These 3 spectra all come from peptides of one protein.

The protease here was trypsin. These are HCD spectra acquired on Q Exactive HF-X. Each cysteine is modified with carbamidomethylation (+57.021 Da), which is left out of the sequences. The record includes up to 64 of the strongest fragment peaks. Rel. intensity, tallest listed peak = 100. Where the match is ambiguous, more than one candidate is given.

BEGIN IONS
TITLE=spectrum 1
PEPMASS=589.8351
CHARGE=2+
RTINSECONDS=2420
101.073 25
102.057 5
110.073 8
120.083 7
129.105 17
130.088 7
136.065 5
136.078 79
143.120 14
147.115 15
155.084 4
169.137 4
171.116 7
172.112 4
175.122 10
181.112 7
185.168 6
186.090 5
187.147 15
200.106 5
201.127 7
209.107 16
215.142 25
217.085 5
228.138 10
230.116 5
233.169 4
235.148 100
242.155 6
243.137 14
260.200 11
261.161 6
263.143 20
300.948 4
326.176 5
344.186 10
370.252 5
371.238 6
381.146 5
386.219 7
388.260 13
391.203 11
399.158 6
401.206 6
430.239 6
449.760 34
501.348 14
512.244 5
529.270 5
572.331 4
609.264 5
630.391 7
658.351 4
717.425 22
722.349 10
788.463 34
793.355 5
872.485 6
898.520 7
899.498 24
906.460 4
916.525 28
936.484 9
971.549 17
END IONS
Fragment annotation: 147.115 -> y1 +K, 260.200 -> y2 +L, 388.260 -> y3 +Q, 501.348 -> y4 +I, 630.391 -> y5 +E, 717.425 -> y6 +S, 788.463 -> y7 +A, 916.525 -> y8 +Q, 263.143 -> b2 +YV, 391.203 -> b3 +Q, 129.105 -> y1-18, 130.088 -> y1-17, 370.252 -> y3-18, 371.238 -> y3-17, 386.219 -> y7-17(2+), 898.520 -> y8-18, 899.498 -> y8-17, 449.760 -> y8-18(2+), 235.148 -> a2, 172.112 -> internal QA-28, 200.106 -> internal QA, 215.142 -> internal EI-28, 217.085 -> internal SE, 228.138 -> internal VQ, 242.155 -> internal IQ, 243.137 -> internal EI, 401.206 -> internal ASEI, 101.073 -> Imm-Q, 102.057 -> Imm-E, 136.078 -> Imm-Y
Top hit: YVQASEIQLK, secure

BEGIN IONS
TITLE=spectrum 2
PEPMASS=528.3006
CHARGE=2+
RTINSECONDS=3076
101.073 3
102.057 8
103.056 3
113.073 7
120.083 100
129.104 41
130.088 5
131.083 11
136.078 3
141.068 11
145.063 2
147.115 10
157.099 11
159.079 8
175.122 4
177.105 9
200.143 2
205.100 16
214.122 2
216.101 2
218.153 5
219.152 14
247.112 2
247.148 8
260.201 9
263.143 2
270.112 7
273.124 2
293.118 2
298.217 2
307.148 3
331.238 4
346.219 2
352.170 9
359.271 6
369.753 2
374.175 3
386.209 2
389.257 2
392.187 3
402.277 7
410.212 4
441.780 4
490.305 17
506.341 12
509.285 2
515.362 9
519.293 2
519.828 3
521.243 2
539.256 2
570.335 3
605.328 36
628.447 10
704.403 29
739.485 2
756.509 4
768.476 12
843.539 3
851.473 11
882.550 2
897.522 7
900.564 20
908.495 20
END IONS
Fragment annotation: 147.115 -> y1 +K, 260.201 -> y2 +L, 359.271 -> y3 +V, 506.341 -> y4 +F, 768.476 -> y6 +YV, 897.522 -> y7 +E, 159.079 -> b2 +GT, 129.104 -> y1-18, 130.088 -> y1-17, 141.068 -> b2-18, 270.112 -> b3-18, 131.083 -> a2, 519.293 -> parent-18(2+), 346.219 -> internal VFV, 374.175 -> internal EYV-18, 392.187 -> internal EYV, 410.212 -> internal YVF, 509.285 -> internal YVFV, 539.256 -> internal EYVF, 102.057 -> Imm-E, 120.083 -> Imm-F, 136.078 -> Imm-Y
Top hit: GTEYVFVLK, secure

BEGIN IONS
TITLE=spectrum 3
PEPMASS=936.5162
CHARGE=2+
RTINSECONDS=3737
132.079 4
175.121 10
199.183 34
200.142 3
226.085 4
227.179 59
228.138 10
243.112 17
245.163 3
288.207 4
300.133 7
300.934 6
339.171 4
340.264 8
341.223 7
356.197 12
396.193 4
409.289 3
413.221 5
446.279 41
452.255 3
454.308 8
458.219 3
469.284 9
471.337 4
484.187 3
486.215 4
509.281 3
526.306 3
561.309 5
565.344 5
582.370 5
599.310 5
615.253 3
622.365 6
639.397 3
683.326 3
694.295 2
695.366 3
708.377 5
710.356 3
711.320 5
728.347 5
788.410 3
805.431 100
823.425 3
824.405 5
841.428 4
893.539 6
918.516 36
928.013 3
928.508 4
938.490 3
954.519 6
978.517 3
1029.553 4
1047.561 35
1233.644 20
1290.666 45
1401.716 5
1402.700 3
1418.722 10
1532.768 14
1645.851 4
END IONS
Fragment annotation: 175.121 -> y1 +R, 288.207 -> y2 +I, 446.279 -> y4 +GT, 561.309 -> y5 +D, 708.377 -> y6 +F, 805.431 -> y7 +P, 918.516 -> y8 +L, 1047.561 -> y9 +E, 1233.644 -> y10 +W, 1290.666 -> y11 +G, 1418.722 -> y12 +Q, 1532.768 -> y13 +N, 1645.851 -> y14 +I, 823.425 -> y14(2+), 227.179 -> b2 +IL, 340.264 -> b3 +I, 454.308 -> b4 +N, 582.370 -> b5 +Q, 639.397 -> b6 +G, 954.519 -> b8 +WE, 788.410 -> y7-17, 1029.553 -> y9-18, 565.344 -> b5-17, 622.365 -> b6-17, 199.183 -> a2, 928.013 -> parent-17(2+), 200.142 -> internal IN-28, 228.138 -> internal IN, 243.112 -> internal NQ, 300.133 -> internal NQG, 341.223 -> internal LIN, 356.197 -> internal INQ, 413.221 -> internal INQG, 469.284 -> internal LINQ, 486.215 -> internal NQGW, 928.508 -> parent-17(2+) isotope
Top hit: ILINQGWELPFDGTIR, secure

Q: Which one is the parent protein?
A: Glycine--tRNA ligase beta subunit (glyS, A0A1D2LCX4, Brochothrix thermosphacta).

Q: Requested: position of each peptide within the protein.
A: YVQASEIQLK (18-27), GTEYVFVLK (111-119), ILINQGWELPFDGTIR (489-504).

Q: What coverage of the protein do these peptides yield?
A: The sequence coverage is 35 of 688 residues, equal to 5%.